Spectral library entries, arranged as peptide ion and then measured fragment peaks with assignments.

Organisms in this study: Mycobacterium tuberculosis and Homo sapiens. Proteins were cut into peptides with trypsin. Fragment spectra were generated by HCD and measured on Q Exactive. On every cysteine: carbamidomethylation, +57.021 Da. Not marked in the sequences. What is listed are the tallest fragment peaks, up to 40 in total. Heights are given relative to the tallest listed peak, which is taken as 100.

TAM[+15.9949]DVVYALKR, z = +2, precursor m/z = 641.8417
[498.338, 100%],
[749.463, 75%] <y6>,
[650.395, 61%] <y5>,
[171.148, 49%],
[199.143, 49%],
[840.490, 43%],
[175.118, 42%] <y1>,
[963.559, 39%] <y8>,
[129.102, 34%],
[145.097, 25%] <a2>,
[848.534, 24%] <y7>,
[263.068, 23%],
[1082.615, 19%],
[173.091, 18%] <b2>,
[969.532, 18%],
[120.080, 18%],
[487.333, 17%] <y4>,
[362.137, 16%] <int(M[+15.9949]DV)>,
[1046.596, 16%] <y9-CH4SO>,
[215.138, 15%],
[508.796, 15%],
[243.132, 14%],
[435.152, 14%] <b4>,
[555.799, 13%] <y9²⁺>,
[147.112, 12%],
[136.075, 11%] <imm. Y>,
[523.801, 9%] <y9-CH4SO²⁺>,
[185.164, 8%],
[507.795, 8%],
[183.149, 8%],
[1110.596, 8%] <y9>,
[201.123, 8%],
[173.127, 8%],
[888.493, 7%],
[783.468, 7%],
[110.071, 7%],
[101.071, 7%],
[416.295, 7%] <y3>,
[211.143, 7%],
[130.086, 7%]
Probability: 0.99